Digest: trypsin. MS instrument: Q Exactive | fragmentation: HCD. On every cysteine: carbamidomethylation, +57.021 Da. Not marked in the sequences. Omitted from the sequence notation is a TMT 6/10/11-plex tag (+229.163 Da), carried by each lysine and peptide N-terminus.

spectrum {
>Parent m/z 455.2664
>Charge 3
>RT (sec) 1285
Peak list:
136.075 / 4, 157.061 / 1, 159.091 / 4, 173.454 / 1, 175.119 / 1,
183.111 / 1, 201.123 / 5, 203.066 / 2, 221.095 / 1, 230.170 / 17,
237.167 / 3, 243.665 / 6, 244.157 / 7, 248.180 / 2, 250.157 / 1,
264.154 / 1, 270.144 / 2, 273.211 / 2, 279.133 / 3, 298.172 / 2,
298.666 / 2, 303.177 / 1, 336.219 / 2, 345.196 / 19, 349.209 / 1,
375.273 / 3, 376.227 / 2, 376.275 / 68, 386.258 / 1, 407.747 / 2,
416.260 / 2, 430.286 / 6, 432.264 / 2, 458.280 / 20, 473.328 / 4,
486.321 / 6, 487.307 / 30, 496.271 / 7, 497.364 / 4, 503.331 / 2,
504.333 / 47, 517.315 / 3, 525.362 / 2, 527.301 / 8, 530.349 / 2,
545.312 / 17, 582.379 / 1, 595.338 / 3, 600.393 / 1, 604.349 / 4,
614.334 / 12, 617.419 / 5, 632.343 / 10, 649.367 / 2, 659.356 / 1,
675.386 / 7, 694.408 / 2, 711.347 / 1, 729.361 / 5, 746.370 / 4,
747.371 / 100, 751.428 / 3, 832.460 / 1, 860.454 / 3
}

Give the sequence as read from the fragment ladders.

The precursor at m/z 455.2664 with charge 3+ has a neutral mass of 1362.777 Da.

y ions: C-terminus first, starting mass water plus a proton (19.018):
y1 376.275: +357.257 = K(+229.16)
y2 504.333: +128.058 = Q
y3 617.419: +113.086 = L/I
How far from the last y ion to MH+? 746.37 = a gap, left open

b-ion ladder, read starting at the N-terminus, from a single proton (1.007):
b1 345.196: +344.189 = D with the terminal +229.16
b2 458.280: +113.084 = L/I
b3 545.312: +87.032 = S
b4 632.343: +87.031 = S
b5 747.371: +115.028 = D
b6 860.454: +113.083 = L/I
Delta mass, final b ion to full peptide (MH+ minus water): 485.32 = a gap (could be K(+229.16) + Q, in either order)

The match is DLSSDLQK (calculated mass 1362.776 Da). The masses do not tell L from I, so that choice is not read from the ladders.

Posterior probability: 0.99
Peak annotations: 183.11 (int. LS-H2O); 201.12 (int. LS); 203.07 (int. SD); 230.17 (cleaved tag); 244.16 (y2-NH3^2); 345.20 (b1); 376.28 (y1); 430.29 (a2); 458.28 (b2); 486.32 (y2-H2O); 487.31 (y2-NH3); 504.33 (y2); 517.32 (a3); 527.30 (b3-H2O); 545.31 (b3); 600.39 (y3-NH3); 604.35 (a4); 614.33 (b4-H2O); 617.42 (y3); 632.34 (b4); 729.36 (b5-H2O); 747.37 (b5); 832.46 (a6); 860.45 (b6)